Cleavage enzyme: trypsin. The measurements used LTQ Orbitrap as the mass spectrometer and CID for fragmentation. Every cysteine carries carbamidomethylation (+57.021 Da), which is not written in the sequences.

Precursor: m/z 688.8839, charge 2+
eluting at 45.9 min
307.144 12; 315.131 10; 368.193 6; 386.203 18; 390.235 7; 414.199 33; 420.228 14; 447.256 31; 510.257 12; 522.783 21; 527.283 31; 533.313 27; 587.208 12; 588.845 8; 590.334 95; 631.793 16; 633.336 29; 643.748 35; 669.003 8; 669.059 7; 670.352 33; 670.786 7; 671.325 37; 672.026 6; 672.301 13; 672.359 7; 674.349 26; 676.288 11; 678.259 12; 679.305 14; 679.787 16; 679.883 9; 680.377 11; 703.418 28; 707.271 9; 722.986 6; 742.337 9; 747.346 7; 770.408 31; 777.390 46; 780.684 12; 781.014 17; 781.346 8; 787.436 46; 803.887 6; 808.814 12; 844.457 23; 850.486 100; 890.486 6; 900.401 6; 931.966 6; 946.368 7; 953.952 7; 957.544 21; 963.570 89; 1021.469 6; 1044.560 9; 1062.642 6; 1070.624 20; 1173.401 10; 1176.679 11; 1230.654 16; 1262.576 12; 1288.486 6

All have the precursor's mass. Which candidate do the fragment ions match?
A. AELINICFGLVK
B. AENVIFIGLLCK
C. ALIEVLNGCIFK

Candidate B.

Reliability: secure
Fragment matches: 307.14 -> y2, 420.23 -> y3, 533.31 -> y4, 590.33 -> y5, 703.42 -> y6, 850.49 -> y7, 963.57 -> y8, 1062.64 -> y9, 1176.68 -> y10, 588.85 -> y10++, 315.13 -> b3, 414.20 -> b4, 527.28 -> b5, 674.35 -> b6, 787.44 -> b7, 844.46 -> b8, 957.54 -> b9, 1070.62 -> b10, 1230.65 -> b11, 510.26 -> b5-NH3, 770.41 -> b7-NH3, 386.20 -> a4, 679.88 -> p-H2O++, 680.38 -> p-NH3++